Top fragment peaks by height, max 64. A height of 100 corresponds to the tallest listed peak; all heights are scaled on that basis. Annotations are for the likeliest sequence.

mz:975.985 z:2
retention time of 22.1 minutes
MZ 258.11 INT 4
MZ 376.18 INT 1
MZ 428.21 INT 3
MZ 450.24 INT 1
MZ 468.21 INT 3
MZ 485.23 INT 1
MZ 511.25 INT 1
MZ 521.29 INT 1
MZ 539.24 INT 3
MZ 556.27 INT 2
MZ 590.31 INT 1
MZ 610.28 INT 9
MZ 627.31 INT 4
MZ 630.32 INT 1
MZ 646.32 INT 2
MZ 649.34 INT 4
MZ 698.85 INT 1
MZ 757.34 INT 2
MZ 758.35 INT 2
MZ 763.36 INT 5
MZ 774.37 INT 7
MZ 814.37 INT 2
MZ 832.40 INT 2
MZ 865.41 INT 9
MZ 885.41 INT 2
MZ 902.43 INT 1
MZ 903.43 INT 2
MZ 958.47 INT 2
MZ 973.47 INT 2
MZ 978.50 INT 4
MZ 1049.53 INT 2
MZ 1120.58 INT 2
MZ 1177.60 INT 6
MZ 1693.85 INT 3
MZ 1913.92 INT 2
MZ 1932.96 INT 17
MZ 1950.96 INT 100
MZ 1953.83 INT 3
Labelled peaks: y4 = 450.24 | y5 +A = 521.29 | y6 +Q = 649.34 | y8 +TD = 865.41 | y9 +I = 978.50 | y10 +A = 1049.53 | y11 +A = 1120.58 | y12 +G = 1177.60 | y18 = 1693.85 | b2 +QE = 258.11 | b4 +GL = 428.21 | b5 +G = 485.23 | b6 +A = 556.27 | b7 +A = 627.31 | b8 +F = 774.37 | b10 +GA = 902.43 | b11 +A = 973.47 | y19-17(2+) = 903.43 | b5-17 = 468.21 | b6-17 = 539.24 | b7-17 = 610.28 | b8-17 = 757.34 | b9-17 = 814.37 | b10-17 = 885.41 | p = 1950.96
Peptide matches:
#1 QEGLGAAFGAAITDQAFGAR, high, 99%
Monoisotopic mass: 1949.9595 Da; Matched intensity: 82%; Cleavages seen: 13 of 19; Source protein: Protein-export membrane protein SecG (Amuc_0746, B2UQ47); Position in protein: 38-57; Organism: Akkermansia muciniphila

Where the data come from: The sample under study is from Akkermansia muciniphila ATCC BAA-835. Proteins were digested with trypsin. The data come from timsTOF Pro.